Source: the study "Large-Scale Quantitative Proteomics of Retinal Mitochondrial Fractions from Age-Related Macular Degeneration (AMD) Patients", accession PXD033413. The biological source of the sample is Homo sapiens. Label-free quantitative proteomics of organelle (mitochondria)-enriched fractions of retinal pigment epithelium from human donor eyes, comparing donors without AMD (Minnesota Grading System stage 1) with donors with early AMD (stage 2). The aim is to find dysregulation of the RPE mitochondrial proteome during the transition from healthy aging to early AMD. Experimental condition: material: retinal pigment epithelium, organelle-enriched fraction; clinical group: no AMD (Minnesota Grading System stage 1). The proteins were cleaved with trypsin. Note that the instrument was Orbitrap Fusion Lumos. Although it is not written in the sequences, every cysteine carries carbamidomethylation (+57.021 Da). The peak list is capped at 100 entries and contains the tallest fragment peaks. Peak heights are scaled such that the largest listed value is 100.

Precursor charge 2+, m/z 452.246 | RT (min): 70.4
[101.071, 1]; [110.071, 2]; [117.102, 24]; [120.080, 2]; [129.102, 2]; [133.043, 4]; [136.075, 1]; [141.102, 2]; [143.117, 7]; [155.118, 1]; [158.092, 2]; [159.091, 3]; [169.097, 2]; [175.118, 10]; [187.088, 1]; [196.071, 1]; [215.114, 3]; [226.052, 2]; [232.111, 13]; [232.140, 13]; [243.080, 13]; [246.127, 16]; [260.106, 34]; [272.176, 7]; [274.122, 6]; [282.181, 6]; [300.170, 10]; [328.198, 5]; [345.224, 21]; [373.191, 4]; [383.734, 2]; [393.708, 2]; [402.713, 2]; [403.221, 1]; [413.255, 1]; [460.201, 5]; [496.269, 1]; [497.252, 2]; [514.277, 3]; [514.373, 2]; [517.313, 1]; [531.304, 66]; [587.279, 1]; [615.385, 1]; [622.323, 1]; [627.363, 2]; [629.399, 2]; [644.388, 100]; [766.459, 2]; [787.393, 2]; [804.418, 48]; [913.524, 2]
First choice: VCLWIGR (0.99)
PTMs: only the fixed ones
Explained intensity: 81%
Protein match: Prolow-density lipoprotein receptor-related protein 1 (LRP1, Q07954)
Location: 3708-3714
Precursor neutral mass: 902.477 Da
Ion assignments: 133.043: Imm-C(cam), 158.092: y1-NH3, 159.091: Imm-W, 175.118: y1, 215.114: y2-NH3, 232.111: a2, 232.140: y2, 246.127: int(CL-CO), 260.106: b2, 272.176: int(LW-CO), 274.122: int(CL), 300.170: int(LW), 328.198: y3-NH3, 345.224: y3, 373.191: b3, 402.713: y6 2+, 413.255: int(LWI), 460.201: int(CLW), 514.277: y4-NH3, 531.304: y4, 627.363: y5-NH3, 644.388: y5, 787.393: y6-NH3, 804.418: y6